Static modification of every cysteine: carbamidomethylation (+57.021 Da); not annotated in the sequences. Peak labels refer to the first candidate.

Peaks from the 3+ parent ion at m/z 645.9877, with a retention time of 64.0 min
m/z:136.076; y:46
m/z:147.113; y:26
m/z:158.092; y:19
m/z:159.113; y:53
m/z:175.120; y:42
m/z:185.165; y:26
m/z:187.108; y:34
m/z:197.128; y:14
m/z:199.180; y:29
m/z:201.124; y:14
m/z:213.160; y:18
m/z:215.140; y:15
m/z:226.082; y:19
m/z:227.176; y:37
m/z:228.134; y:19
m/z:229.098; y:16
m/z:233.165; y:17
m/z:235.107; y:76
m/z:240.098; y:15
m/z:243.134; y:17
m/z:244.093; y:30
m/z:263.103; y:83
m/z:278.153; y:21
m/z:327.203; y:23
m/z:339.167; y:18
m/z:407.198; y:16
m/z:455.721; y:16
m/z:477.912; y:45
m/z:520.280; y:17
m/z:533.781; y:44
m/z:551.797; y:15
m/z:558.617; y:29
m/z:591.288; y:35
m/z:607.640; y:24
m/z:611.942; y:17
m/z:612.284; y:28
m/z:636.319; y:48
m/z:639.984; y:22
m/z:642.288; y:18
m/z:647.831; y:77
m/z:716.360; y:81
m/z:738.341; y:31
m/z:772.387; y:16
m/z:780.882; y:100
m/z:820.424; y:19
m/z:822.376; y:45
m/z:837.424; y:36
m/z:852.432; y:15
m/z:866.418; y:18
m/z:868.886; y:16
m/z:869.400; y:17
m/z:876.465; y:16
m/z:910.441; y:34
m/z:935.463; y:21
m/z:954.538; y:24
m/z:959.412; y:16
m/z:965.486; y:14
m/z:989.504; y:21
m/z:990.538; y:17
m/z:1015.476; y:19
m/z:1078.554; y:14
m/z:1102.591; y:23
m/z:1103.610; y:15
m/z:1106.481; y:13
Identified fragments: 175.120 (y(1)) | 407.198 (y(7) 2+) | 910.441 (y(8)) | 455.721 (y(8) 2+) | 591.288 (y(10) 2+) | 647.831 (y(11) 2+) | 716.360 (y(12) 2+) | 780.882 (y(13) 2+) | 837.424 (y(14) 2+) | 558.617 (y(14) 3+) | 607.640 (y(15) 3+) | 263.103 (b(2)) | 642.288 (b(5)) | 158.092 (y(1)-NH3) | 235.107 (a(2)) | 639.984 (precursor-H2O 3+) | 215.140 (int. IE-CO) | 243.134 (int. IE) | 339.167 (int. PPGS) | 136.076 (immonium Y)
Rank 1: DFIEHLDRPPGSSYFR [0.99]
Mods: none
Calculated mass: 1934.9275 Da
Explained intensity: 44%
Backbone bonds with an ion: 9 of 15
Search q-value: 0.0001
Observed mass: 1934.941 Da

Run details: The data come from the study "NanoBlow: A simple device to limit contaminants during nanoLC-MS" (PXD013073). Taxonomy: Mus musculus. Recorded for this sample: material: brain tryptic digest; dose: 100 ng peptide injected. Digested with trypsin. Fragmentation by HCD; spectra measured on Q Exactive.